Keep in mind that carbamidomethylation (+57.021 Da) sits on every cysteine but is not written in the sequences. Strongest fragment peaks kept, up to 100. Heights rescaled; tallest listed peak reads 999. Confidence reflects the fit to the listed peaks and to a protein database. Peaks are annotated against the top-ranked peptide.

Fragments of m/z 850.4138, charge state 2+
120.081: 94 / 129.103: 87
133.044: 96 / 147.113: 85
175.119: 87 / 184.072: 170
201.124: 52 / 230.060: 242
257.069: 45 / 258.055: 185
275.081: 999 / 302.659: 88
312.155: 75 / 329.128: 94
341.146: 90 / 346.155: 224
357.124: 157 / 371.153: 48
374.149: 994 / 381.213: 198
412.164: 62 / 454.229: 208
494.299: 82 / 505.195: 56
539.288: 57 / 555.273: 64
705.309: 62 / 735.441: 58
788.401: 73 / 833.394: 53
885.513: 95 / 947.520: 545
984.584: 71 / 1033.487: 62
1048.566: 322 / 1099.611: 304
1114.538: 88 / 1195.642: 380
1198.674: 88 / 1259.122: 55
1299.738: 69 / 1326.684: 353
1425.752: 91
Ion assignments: y1 +K at 147.113, y3 +SF at 381.213, y4 +I at 494.299, y6 +QL at 735.441, y8 +PD at 947.520, y9 +T at 1048.566, y10 +F at 1195.642, y11 +M at 1326.684, y12 +V at 1425.752, b2 +CN at 275.081, b3 +V at 374.149, b4 +M at 505.195, y1-H2O at 129.103, b2-H2O at 257.069, b2-NH3 at 258.055, b3-NH3 at 357.124, a1 at 133.044, a3 at 346.155, int(IS) at 201.124, int(PDQ) at 341.146, int(PDQL) at 454.229, imm(F) at 120.081
Possible peptides:
1) CNVMFTPDQLISFK | 99%
Calculated monoisotopic mass: 1698.8109 Da; Precursor error: +1.2 ppm; Share of listed intensity explained: 73%; Bond coverage: 9 of 13; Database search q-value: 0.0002; Neutral mass: 1698.813 Da; Residues the ladder does not order: C1-N2, P7-D8, Q9-L10, S12-F13

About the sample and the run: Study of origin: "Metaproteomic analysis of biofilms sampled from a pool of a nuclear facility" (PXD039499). The sample: organism: biofilm bacterial community (Sphingomonas, Caulobacter, Acidovorax); material: biofilm scraped from pool wall; setting: storage pool for radioactive materials in a nuclear facility. The proteins were cleaved with trypsin. Which instrument? Q Exactive HF.